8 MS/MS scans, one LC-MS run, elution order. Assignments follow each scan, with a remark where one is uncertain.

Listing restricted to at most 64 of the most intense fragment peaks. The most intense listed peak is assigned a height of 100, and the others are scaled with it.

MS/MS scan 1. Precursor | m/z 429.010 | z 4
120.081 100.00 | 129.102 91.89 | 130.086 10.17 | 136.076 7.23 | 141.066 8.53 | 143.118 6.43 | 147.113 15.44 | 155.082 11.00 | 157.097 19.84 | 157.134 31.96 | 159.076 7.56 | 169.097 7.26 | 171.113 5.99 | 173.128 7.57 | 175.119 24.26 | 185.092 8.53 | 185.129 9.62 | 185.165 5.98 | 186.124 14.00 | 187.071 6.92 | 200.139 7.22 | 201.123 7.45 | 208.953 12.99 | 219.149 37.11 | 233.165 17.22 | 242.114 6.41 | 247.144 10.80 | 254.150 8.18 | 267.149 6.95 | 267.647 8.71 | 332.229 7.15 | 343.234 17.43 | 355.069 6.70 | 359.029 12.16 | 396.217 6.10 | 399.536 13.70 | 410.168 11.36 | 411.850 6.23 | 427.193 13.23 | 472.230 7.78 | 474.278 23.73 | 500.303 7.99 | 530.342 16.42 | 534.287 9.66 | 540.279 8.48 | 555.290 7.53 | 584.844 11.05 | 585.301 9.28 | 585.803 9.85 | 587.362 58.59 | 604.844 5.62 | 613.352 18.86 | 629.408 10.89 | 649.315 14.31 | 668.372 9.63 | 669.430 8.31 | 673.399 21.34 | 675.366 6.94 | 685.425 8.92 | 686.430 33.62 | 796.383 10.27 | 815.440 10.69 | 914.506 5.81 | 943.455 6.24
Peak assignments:
175.119	y1
474.278	y3
587.362	y4
686.430	y5
613.352	y11^2+
247.144	b2
914.506	b9
604.844	y11-NH3^2+
219.149	a2
332.229	a3
427.193	int PGTGN
540.279	int PGTGNI
120.081	imm F
What it could be:
1) VFIKPGTGNIVINK(+57.02)R (75%)

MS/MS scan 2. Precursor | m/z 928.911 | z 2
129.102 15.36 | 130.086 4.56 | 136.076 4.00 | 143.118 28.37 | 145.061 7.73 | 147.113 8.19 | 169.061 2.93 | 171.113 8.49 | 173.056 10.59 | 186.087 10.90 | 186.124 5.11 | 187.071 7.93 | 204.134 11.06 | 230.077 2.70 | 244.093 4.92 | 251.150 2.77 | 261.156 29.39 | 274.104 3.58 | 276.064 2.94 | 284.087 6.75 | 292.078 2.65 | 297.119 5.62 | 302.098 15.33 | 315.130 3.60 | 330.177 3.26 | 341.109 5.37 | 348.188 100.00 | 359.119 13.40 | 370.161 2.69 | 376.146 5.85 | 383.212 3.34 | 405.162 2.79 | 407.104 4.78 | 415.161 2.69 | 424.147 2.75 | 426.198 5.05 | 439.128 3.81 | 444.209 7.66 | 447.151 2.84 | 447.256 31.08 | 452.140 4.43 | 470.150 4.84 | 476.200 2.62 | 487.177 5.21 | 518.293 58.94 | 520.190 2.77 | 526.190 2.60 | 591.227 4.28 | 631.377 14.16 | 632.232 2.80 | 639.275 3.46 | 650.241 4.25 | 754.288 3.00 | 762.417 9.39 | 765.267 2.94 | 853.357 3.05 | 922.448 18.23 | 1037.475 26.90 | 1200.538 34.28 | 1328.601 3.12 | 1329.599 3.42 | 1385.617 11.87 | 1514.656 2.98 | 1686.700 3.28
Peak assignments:
147.113	y1
204.134	y2
261.156	y3
348.188	y4
447.256	y5
518.293	y6
631.377	y7
762.417	y8
922.448	y9
1037.475	y10
1200.538	y11
1328.601	y12
1385.617	y13
1514.656	y14
1686.700	y16
171.113	b2
129.102	y1-H2O
130.086	y1-NH3
186.124	y2-H2O
330.177	y4-H2O
639.275	b7-H2O
143.118	a2
145.061	int SG
169.061	int GE-H2O
173.056	int N(+0.98)G
186.087	int GQ
187.071	int GE
244.093	int GEG
276.064	int DC(+57.02)
284.087	int N(+0.98)GE-H2O
292.078	int C(+57.02)M
297.119	int EGQ-H2O
302.098	int N(+0.98)GE
315.130	int EGQ
359.119	int N(+0.98)GEG
405.162	int C(+57.02)MI
407.104	int DC(+57.02)M
439.128	int YDC(+57.02)
476.200	int C(+57.02)MIA
520.190	int DC(+57.02)MI
136.076	imm Y
1329.599	y12 isotope
What it could be:
1) GIN(+0.98)GEGQYDC(+57.02)MIAVSGGK (98%)

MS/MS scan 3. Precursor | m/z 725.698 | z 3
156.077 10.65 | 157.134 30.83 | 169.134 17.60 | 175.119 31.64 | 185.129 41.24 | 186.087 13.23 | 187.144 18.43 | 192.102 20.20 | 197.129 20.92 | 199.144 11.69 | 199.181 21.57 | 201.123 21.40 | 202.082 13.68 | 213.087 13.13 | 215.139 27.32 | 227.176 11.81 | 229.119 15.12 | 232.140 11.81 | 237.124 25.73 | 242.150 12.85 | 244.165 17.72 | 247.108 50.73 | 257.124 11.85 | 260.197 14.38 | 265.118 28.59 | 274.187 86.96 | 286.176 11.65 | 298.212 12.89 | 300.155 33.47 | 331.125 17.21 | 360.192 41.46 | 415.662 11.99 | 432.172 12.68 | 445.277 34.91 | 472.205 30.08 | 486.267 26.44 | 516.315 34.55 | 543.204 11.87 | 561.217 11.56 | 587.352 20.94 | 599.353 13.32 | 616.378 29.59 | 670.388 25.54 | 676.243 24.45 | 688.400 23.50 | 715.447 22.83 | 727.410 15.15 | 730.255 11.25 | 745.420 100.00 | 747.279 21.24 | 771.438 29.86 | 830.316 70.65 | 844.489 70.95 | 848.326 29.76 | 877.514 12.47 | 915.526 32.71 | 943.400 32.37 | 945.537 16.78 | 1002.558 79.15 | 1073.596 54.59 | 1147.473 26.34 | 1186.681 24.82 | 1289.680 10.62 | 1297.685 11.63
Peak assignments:
260.197	y2
445.277	y4
516.315	y5
587.352	y6
688.400	y7
745.420	y8
844.489	y9
915.526	y10
202.082	b2
331.125	b3
432.172	b4
561.217	b5
676.243	b6
747.279	b7
848.326	b8
1147.473	b11
670.388	y7-H2O
727.410	y8-H2O
543.204	b5-H2O
830.316	b8-H2O
943.400	b9-H2O
257.124	int AGQ
286.176	int ATI
300.155	int IAD
What it could be:
1) (+57.02)-SGETEDATIADLAVGTAAGQIK (70%)

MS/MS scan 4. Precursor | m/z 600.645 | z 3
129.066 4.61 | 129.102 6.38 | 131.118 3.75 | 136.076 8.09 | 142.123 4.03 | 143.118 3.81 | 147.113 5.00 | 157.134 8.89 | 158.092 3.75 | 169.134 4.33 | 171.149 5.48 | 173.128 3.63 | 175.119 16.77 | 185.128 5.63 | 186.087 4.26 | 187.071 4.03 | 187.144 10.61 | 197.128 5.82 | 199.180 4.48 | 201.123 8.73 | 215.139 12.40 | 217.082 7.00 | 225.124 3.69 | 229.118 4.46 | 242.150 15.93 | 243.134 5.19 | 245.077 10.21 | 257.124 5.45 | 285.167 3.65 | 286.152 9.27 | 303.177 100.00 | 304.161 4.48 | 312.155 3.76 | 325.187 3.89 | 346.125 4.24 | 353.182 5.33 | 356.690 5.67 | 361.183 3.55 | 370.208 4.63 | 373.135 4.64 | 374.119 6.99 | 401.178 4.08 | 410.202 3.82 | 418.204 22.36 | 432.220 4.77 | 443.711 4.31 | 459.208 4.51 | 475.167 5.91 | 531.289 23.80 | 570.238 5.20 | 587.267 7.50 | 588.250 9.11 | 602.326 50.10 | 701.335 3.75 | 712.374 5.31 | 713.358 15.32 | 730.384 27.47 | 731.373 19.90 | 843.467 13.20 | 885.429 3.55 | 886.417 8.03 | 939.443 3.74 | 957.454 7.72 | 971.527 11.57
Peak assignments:
175.119	y1
303.177	y2
418.204	y3
531.289	y4
602.326	y5
730.384	y6
843.467	y7
971.527	y9
215.139	b2
459.208	b4
588.250	b5
701.335	b6
886.417	b8
957.454	b9
158.092	y1-NH3
285.167	y2-H2O
286.152	y2-NH3
401.178	y3-NH3
712.374	y6-H2O
713.358	y6-NH3
356.690	y6-H2O^2+
197.128	b2-H2O
312.155	b3-H2O
570.238	b5-H2O
939.443	b9-H2O
187.144	a2
129.066	int GA
157.134	int AL-CO
185.128	int AL
186.087	int QG
201.123	int LD-CO
217.082	int TD
229.118	int LD
242.150	int IQ
243.134	int Q(+0.98)I
245.077	int DE
257.124	int QGA
346.125	int TDE
370.208	int IQGA
374.119	int DEQ(+0.98)
475.167	int TDEQ(+0.98)
What it could be:
1) LTDEQ(+0.98)IQGALQALDQR (90%)
2) LTDEQIQ(+0.98)GALQALDQR (5%)

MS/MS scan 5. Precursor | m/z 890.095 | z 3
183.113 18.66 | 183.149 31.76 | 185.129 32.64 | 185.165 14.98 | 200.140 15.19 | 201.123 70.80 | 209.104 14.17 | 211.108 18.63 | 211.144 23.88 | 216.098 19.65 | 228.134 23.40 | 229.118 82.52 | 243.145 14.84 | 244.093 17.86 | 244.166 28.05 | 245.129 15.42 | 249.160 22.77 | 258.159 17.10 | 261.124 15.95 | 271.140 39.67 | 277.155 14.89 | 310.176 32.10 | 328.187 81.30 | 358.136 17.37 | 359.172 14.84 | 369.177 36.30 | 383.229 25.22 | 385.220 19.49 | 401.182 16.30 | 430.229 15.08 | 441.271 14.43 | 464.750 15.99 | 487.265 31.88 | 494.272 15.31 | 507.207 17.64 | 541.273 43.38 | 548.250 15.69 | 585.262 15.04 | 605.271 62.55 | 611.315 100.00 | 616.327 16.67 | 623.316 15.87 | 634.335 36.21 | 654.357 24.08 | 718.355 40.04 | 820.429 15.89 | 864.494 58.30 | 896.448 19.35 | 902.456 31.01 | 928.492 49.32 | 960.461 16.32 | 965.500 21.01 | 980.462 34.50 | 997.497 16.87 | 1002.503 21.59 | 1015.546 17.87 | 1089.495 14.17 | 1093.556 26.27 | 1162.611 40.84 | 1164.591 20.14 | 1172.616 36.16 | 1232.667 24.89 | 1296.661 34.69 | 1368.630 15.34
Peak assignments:
385.220	y3
611.315	y5
896.448	y8
997.497	y9
185.129	b2
980.462	y9-NH3
What it could be:
1) AINDQNLIWVDLEM(+15.99)TGLDPETHK (55%)

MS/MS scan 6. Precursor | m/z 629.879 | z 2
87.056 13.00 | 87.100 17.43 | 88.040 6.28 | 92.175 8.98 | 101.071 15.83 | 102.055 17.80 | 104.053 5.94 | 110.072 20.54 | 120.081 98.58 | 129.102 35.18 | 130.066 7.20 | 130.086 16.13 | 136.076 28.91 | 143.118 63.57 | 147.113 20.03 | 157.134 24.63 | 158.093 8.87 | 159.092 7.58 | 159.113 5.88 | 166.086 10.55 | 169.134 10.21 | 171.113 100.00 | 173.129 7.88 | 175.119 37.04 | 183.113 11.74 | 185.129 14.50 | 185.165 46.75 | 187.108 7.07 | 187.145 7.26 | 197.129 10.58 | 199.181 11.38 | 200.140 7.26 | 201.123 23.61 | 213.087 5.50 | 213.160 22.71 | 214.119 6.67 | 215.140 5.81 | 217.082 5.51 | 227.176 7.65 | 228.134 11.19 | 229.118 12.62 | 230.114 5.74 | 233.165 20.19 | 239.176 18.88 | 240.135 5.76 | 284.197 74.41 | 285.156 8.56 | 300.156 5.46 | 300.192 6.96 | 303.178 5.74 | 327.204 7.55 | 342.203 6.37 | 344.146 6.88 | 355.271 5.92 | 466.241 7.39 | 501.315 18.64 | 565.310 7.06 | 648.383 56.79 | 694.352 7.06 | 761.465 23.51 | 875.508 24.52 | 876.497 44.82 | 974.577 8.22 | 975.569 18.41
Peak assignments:
175.119	y1
501.315	y5
648.383	y6
761.465	y7
876.497	y8
975.569	y9
171.113	b2
284.197	b3
158.093	y1-NH3
143.118	a2
185.165	int VL-CO
201.123	int N(+0.98)I-CO
213.160	int VL
228.134	int GGI
229.118	int N(+0.98)I
327.204	int GGIV
120.081	imm F
What it could be:
1) AVLVN(+0.98)IFGGIVR (98%)

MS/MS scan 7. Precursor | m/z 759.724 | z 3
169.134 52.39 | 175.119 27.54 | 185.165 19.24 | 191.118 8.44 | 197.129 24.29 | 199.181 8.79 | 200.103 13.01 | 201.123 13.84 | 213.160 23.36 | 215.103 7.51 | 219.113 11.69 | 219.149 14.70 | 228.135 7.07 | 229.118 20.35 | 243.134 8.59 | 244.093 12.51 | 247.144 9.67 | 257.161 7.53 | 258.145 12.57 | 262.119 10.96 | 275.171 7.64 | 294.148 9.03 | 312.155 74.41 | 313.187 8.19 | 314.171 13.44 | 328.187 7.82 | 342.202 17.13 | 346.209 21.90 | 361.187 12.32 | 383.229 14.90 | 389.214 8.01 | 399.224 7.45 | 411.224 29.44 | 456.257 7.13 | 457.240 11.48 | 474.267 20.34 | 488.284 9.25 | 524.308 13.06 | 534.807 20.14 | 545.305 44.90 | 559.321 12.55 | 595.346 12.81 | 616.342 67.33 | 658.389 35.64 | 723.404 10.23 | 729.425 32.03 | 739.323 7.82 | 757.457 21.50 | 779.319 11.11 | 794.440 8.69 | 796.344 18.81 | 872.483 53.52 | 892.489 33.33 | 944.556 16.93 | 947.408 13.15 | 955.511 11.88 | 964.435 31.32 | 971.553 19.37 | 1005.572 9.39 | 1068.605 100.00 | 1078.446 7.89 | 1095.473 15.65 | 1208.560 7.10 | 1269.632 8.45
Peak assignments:
275.171	y2
346.209	y3
474.267	y4
545.305	y5
658.389	y6
757.457	y7
872.483	y8
971.553	y9
1068.605	y10
534.807	y10^2+
247.144	b2
361.187	b3
739.323	b6
796.344	b7
964.435	b9
1095.473	b10
1208.560	b11
257.161	y2-H2O
258.145	y2-NH3
456.257	y4-H2O
457.240	y4-NH3
779.319	b7-NH3
947.408	b9-NH3
1078.446	b10-NH3
219.149	a2
169.134	int PV-CO
185.165	int VL-CO
197.129	int PV
200.103	int AQ
213.160	int VL
215.103	int VD
262.119	int FN
312.155	int PVD
313.187	int LAQ
314.171	int VDV
328.187	int DVL
399.224	int DVLA
411.224	int PVDV
524.308	int PVDVL
595.346	int PVDVLA
What it could be:
1) VFNFC(+57.02)AGPAMLPVDVLAQAQK with an M+1 precursor (99%)

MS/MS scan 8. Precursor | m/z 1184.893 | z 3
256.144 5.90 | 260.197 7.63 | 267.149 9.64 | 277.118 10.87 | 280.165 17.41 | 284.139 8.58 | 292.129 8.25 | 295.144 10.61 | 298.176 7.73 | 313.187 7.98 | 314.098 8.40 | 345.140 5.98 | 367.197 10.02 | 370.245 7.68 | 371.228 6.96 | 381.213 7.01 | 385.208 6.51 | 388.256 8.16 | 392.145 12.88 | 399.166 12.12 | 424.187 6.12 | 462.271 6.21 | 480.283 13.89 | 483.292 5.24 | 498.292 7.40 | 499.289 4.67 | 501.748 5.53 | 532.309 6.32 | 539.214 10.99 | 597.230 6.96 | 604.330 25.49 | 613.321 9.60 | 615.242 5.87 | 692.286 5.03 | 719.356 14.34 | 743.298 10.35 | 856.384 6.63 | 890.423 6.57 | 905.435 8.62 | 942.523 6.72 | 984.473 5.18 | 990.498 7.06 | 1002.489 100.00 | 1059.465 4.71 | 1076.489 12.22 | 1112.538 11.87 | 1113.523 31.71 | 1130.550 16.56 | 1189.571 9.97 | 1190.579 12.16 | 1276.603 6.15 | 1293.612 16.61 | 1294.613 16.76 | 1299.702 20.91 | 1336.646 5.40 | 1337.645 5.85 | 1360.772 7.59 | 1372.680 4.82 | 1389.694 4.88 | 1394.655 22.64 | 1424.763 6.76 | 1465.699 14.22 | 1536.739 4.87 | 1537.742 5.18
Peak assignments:
260.197	y2
388.256	y3
604.330	y5
719.356	y6
905.435	y7
1002.489	y8
501.748	y8^2+
1130.550	y9
1293.612	y10
1394.655	y11
1465.699	y12
298.176	b3
498.292	b5
1276.603	b12
1389.694	b13
370.245	y3-H2O
371.228	y3-NH3
499.289	y4-H2O
984.473	y8-H2O
1112.538	y9-H2O
1113.523	y9-NH3
280.165	b3-H2O
381.213	b4-H2O
480.283	b5-H2O
256.144	int PW-CO
267.149	int FF-CO
277.118	int FE
284.139	int PW
292.129	int YQ
295.144	int FF
345.140	int SEQ
385.208	int PTVS
392.145	int FED
399.166	int PWD
424.187	int FFE
539.214	int FFED
613.321	int PTVSID
615.242	int PWDSE
743.298	int PWDSEQ
1294.613	y10 isotope
What it could be:
1) TVPTVSIDNYGEIFFEDSAATYQPWDSEQLK with an M+2 precursor (98%)

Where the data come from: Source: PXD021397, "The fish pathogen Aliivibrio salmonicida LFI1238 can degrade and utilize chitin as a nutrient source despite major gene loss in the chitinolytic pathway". The analysed material came from Aliivibrio salmonicida LFI1238. Sample conditions: strain: LFI1238; medium: minimal medium with 1% beta-chitin as sole carbon source; time: mid-exponential phase. Digestion was done with trypsin. Acquired on Q Exactive with HCD.